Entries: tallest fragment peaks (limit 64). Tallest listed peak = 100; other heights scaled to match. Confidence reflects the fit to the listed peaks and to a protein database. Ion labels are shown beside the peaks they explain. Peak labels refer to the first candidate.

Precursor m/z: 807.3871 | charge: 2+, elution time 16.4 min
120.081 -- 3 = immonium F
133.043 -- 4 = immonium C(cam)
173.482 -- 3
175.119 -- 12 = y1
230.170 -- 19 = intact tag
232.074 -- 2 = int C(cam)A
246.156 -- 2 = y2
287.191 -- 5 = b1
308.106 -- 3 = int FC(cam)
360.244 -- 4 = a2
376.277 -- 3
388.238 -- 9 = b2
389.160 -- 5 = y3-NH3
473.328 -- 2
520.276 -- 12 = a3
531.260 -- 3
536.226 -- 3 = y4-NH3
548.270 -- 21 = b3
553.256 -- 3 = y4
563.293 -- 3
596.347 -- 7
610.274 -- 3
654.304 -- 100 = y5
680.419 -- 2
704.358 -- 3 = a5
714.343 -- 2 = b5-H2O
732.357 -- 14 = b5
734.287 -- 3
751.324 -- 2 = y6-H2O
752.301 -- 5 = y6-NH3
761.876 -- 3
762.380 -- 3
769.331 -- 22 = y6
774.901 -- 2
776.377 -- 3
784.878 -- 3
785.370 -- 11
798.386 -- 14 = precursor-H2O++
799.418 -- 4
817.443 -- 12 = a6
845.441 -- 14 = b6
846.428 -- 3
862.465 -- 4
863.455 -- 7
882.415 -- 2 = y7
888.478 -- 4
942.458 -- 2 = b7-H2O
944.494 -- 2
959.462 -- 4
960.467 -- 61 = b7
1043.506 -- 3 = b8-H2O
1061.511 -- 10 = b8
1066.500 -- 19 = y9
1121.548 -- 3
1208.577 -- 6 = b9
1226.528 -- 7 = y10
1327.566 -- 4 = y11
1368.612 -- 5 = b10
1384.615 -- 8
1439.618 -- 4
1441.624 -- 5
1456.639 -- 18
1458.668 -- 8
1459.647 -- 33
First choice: (tmt)-GTC(cam)PSLN(deam)TFC(cam)AR (confident, 99%)
Molecular formula: C64[13C]4H109N18[15N]O22S2
Calculated monoisotopic mass: 1612.7541 Da
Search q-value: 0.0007
Protein: Pherophorin domain-containing protein (CHLRE_17g710300v5, A0A2K3CPL3)
Position in protein: 720-731
Organism: Chlamydomonas reinhardtii
Neutral mass: 1612.760 Da

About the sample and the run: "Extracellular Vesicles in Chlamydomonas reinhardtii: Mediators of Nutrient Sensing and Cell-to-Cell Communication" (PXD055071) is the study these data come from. The sample was taken from Chlamydomonas reinhardtii. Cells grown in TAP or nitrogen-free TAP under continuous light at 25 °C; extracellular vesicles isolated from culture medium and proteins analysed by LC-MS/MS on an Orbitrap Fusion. Recorded for this sample: material: extracellular vesicles from culture medium. For digestion, trypsin was used. The fragmentation method was HCD, and the measurements were made on Orbitrap Fusion.